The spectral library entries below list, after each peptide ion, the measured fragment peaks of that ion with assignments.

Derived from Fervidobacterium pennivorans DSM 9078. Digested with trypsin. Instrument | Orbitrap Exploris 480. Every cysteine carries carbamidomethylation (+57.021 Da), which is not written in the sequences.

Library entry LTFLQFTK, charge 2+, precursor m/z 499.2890
(120.081 100) = immonium F|(125.107 16)
(129.102 28) = y1-H2O|(130.050 4)
(130.087 10) = y1-NH3|(136.077 14)
(142.123 40)|(145.060 4)
(147.113 23) = y1|(152.107 20)
(157.096 4)|(159.091 15)
(169.134 17)|(173.056 7)
(175.120 6)|(183.150 14)
(185.093 8)|(185.165 5)
(187.144 87) = a2|(197.128 16) = b2-H2O
(199.144 5)|(201.088 3)
(201.125 4)|(211.145 6)
(215.139 39) = b2|(218.451 3)
(221.128 23) = internal TF-CO|(226.531 6)
(226.561 35)|(230.151 5) = y2-H2O
(231.112 5) = internal TF-H2O|(233.166 19) = internal FL-CO
(242.150 18) = internal LQ|(248.164 17) = y2
(249.122 14) = internal TF|(259.107 4)
(261.161 8) = internal FL|(276.135 8) = internal QF
(284.161 24)|(298.181 4)
(344.196 14) = b3-H2O|(355.234 4)
(359.174 5)|(362.205 6) = b3
(372.194 4)|(376.179 4)
(376.675 4)|(377.179 5) = internal QFT
(383.228 9)|(386.166 5)
(389.218 26) = internal FLQ|(395.229 40) = y3
(399.135 5)|(416.298 6)
(444.251 3)|(444.326 3)
(487.263 4)|(490.264 6) = internal TFLQ
(505.277 12) = y4-H2O|(506.169 6)
(506.264 24) = y4-NH3|(523.288 29) = y4
(536.286 4) = internal FLQF|(579.361 13)
(636.368 45) = y5|(638.348 6)
(738.381 4)|(765.438 21) = y6-H2O
(767.431 4)|(783.438 84) = y6
(866.478 5) = y7-H2O|(878.511 6)
(884.485 45) = y7|(894.484 9)
(895.476 4)
Assignment confidence: firm

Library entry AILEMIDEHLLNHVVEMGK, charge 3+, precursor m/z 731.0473
(120.081 59)|(129.092 5)
(129.102 30) = y1-H2O|(130.086 9) = y1-NH3
(136.076 10)|(146.739 4)
(147.113 13) = y1|(148.930 4)
(157.117 5)|(157.133 100) = a2
(162.326 4)|(173.128 16)
(175.118 5)|(177.100 4)
(183.149 12)|(185.128 57) = b2
(185.164 7)|(199.180 7) = internal IL-CO
(200.139 10) = internal LN-CO|(201.123 12) = internal ID-CO
(204.134 16) = y2|(211.144 6)
(213.160 5)|(215.139 16) = internal LE-CO
(217.137 7)|(226.538 37)
(226.570 28)|(227.176 5) = internal IL
(228.135 7) = internal LN|(229.117 5) = internal ID
(240.099 4)|(240.133 5)
(243.133 25) = internal LE|(244.167 6)
(258.144 4)|(298.215 6) = b3
(302.151 6)|(327.204 5)
(335.173 18) = y3|(427.252 6) = b4
(431.892 4)|(444.235 4)
(446.202 6) = y4-H2O|(460.231 5)
(464.217 15) = y4|(465.228 6)
(488.228 6)|(495.217 6) = internal IDEH
(563.283 18) = y5|(638.849 6) = y11 2+
(639.347 6) = y11 2+ isotope|(662.346 11) = y6
(686.342 7)|(687.351 12)
(687.872 6)|(703.359 8) = y12 2+
(703.874 7)|(717.356 5)
(722.378 5)|(723.358 4)
(739.340 5)|(760.881 11) = y13 2+
(780.375 6)|(817.421 15) = y14 2+
(837.425 9)|(838.408 5)
(839.391 6)|(868.381 5)
(873.915 6)|(882.938 23) = y15 2+
(884.467 9)|(913.457 8) = y8
(914.473 5)|(938.453 8) = y16-H2O 2+
(942.510 6)|(947.458 18) = y16 2+
(949.468 6)|(964.465 5)
(981.478 7)|(995.509 5) = y17-NH3 2+
(1004.006 22) = y17 2+|(1019.540 6)
(1020.523 6)|(1026.536 14) = y9
(1030.562 5)|(1132.603 5)
(1133.614 10)|(1139.623 10) = y10
(1186.573 5)|(1208.596 5)
(1276.664 6) = y11|(1277.685 5)
(1520.744 7) = y13
Assignment confidence: firm

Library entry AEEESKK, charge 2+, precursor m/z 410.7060
(128.071 2)|(129.102 100) = y1-H2O
(130.087 13) = y1-NH3|(138.055 3)
(147.113 20) = y1|(151.084 19)
(155.082 22)|(157.109 2)
(158.093 3)|(169.095 8)
(173.092 84) = a2|(175.119 40)
(179.079 5)|(195.076 3)
(198.124 5) = internal SK-H2O|(201.087 51) = b2
(201.111 3)|(202.084 5)
(209.140 4)|(213.087 3)
(216.134 23) = internal SK|(226.553 22)
(231.097 2) = internal EE-CO|(234.144 3)
(237.135 12)|(240.134 2)
(241.081 6) = internal EE-H2O|(253.093 4)
(257.162 3)|(257.195 3) = y2-H2O
(258.144 3)|(259.093 5) = internal EE
(260.143 3)|(264.168 15)
(275.208 7) = y2|(282.179 55)
(295.149 3)|(301.661 11) = y5-H2O 2+
(330.130 3) = b3|(336.666 2)
(337.677 6)|(345.180 3) = internal ESK
(346.128 2)|(346.190 7)
(357.179 5)|(362.243 18) = y3
(366.182 25) = y6-H2O 2+|(375.185 4) = y6 2+
(376.207 6)|(392.693 4)
(394.220 10)|(400.712 2)
(401.201 2)|(401.730 7)
(402.237 2)|(449.233 5)
(473.272 7) = y4-H2O|(491.282 17) = y4
(492.293 2)|(545.277 2)
(546.255 4)|(563.280 24)
(584.309 3)|(602.314 17) = y5-H2O
(620.326 59) = y5|(691.377 12)
(731.356 10) = y6-H2O|(749.364 19) = y6
Assignment confidence: firm

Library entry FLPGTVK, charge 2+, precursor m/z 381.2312
(120.081 100) = immonium F|(129.102 10) = y1-H2O
(130.087 4) = y1-NH3|(136.076 2)
(143.118 2)|(147.113 10) = y1
(155.081 5) = internal PG|(155.117 2)
(173.129 3) = internal TV-CO|(175.119 1)
(186.124 2)|(201.124 2) = internal TV
(203.121 2)|(204.134 1)
(212.103 1)|(213.087 1)
(226.547 6)|(228.171 1) = y2-H2O
(233.165 72) = a2|(238.118 8) = internal PGT-H2O
(240.134 2)|(244.165 1)
(246.181 7) = y2|(251.155 25) = y5 2+
(256.129 18) = internal PGT|(261.160 8) = b2
(283.176 2)|(309.192 7)
(311.172 2)|(327.203 11)
(329.216 3) = y3-H2O|(337.187 10)
(347.228 5) = y3|(355.197 11) = internal PGTV
(373.208 3)|(386.240 3) = y4-H2O
(404.250 12) = y4|(483.292 10) = y5-H2O
(501.303 67) = y5|(503.317 2)
(593.294 1)|(602.398 1)
(614.387 2) = y6
Assignment confidence: firm